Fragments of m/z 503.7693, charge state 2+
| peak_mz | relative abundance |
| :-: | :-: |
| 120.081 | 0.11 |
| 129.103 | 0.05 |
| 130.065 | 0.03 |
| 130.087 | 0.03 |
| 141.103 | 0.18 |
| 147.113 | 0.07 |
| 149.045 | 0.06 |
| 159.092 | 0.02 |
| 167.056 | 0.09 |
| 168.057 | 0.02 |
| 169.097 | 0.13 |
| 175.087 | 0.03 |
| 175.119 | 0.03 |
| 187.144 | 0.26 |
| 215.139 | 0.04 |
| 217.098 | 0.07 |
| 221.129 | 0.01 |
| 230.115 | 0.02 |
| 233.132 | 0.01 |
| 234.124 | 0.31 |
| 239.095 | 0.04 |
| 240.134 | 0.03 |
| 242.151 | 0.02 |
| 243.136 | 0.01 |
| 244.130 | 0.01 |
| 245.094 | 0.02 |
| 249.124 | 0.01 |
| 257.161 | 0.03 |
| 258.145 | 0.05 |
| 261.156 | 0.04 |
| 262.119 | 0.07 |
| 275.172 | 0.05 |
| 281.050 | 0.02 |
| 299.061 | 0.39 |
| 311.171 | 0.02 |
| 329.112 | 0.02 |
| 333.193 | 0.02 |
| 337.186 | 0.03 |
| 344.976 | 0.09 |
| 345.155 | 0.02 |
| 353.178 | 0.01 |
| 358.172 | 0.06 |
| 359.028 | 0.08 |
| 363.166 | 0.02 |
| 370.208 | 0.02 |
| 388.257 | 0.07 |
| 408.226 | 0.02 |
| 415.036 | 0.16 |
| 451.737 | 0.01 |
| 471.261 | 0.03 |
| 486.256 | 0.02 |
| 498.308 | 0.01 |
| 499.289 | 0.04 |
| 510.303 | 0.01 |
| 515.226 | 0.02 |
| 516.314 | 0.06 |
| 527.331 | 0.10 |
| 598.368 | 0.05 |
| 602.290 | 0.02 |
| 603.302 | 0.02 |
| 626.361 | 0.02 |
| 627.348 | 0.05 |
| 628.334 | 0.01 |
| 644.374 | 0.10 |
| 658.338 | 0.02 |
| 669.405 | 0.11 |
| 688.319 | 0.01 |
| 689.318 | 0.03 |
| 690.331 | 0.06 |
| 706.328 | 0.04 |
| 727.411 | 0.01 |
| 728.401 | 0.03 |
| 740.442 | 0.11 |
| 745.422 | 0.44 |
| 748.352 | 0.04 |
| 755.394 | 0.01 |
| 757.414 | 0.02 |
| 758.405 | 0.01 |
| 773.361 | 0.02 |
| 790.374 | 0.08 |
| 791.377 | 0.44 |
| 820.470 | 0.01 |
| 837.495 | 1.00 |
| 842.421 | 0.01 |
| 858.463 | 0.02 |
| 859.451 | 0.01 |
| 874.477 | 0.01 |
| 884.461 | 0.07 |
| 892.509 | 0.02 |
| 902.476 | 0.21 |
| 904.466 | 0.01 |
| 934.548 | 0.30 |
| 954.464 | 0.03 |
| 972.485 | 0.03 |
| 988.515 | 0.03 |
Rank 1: NFTQQLQK
Confidence: 99%
Chemical formula: C44H71N13O14 | Monoisotopic mass: 1005.5243 Da | Precursor error: -0.3 ppm | Order not shown by the fragments: N1-F2
Peak annotations: Imm-F = 120.081 | y1-H2O = 129.103 | y1-NH3 = 130.087 | y1 = 147.113 | a2 = 234.124 | b2-NH3 = 245.094 | y2-H2O = 257.161 | y2-NH3 = 258.145 | b2 = 262.119 | y2 = 275.172 | b3-H2O = 345.155 | internal TQQ = 358.172 | b3 = 363.166 | internal QQL = 370.208 | y3 = 388.257 | y4-H2O = 498.308 | y4-NH3 = 499.289 | y4 = 516.314 | y5-NH3 = 627.348 | y5 = 644.374 | y6-H2O = 727.411 | y6-NH3 = 728.401 | y6 = 745.422 | b7-H2O = 842.421 | y7-H2O = 874.477

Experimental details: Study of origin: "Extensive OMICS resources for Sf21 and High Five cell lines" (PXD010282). The study's record names Spodoptera frugiperda and Trichoplusia ni. Experimental condition: strain: High Five; material: cells; extract: tryptic peptides, high pH reversed-phase prefractionated; method: MaxQuant Andromeda peak list, HCD FTMS. Peptides were generated by digestion with trypsin. The peak lists were processed by MaxQuant, which moves fragments of known charge to their 1+ m/z.